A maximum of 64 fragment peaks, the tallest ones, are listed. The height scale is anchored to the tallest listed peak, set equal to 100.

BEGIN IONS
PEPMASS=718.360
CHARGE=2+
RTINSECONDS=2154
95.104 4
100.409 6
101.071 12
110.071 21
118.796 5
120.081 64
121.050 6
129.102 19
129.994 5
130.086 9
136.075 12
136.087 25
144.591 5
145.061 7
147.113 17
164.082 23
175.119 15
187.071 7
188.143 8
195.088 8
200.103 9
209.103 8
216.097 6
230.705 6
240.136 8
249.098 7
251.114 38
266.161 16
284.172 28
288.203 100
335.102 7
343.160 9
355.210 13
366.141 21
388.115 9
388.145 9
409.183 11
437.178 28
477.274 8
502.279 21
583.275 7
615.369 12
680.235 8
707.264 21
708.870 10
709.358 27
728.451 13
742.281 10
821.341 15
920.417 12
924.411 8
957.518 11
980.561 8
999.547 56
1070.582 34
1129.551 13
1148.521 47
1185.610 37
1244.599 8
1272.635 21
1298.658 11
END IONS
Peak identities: immonium H 110.071; a1 136.087; b1 164.082; y1 175.119; int DA 187.071; b2 251.114; y2 288.203; b3 366.141; a4 409.183; b4 437.178; precursor-H2O 2+ 709.358; b8 821.341; b9 920.417; y9 999.547; y10 1070.582; b11 1148.521; y11 1185.610; y12 1272.635
Best hit: [+26.0157]-HSDAPSAEVIDLR
Reliability: 0.45
Observed mass: 1434.705 Da

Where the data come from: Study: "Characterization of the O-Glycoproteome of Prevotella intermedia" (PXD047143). Species: Prevotella intermedia ATCC 25611 = DSM 20706. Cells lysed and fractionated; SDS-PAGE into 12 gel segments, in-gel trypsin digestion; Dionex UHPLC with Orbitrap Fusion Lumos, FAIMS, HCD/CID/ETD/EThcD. Sample conditions: strain: ATCC 25611. The digest was prepared with trypsin. The measurements were made on Orbitrap Fusion Lumos.